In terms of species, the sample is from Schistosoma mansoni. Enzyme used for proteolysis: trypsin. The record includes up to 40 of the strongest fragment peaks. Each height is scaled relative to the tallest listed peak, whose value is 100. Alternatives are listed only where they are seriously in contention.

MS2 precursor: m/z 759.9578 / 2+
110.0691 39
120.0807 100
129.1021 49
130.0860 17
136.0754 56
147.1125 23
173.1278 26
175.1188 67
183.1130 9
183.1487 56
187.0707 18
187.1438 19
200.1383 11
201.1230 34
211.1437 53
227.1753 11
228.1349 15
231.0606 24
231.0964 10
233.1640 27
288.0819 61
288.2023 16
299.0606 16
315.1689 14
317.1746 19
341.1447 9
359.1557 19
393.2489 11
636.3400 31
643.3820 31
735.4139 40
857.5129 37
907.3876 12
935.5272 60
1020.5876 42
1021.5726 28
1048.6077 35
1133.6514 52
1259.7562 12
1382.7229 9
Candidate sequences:
1. FLPLLSLVGLYQR, 0.90
Modifications: none
Monoisotopic mass: 1517.8970 Da
Error: +2.7 ppm
Share of listed intensity explained: 34%
Cleavages seen: 5 of 12
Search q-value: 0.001
From protein: DUF2013 domain-containing protein (A0A3Q0KL88)
Position in protein: 264-276
Species: Schistosoma mansoni
Observed mass: 1517.901 Da
Residues the ladder does not order: F1-L4, S6-L7, G9-Q12
Identified fragments:
175.1188: y1
636.3400: y5
735.4139: y6
935.5272: y8
1048.6077: y9
233.1640: a2
120.0807: immonium F
136.0754: immonium Y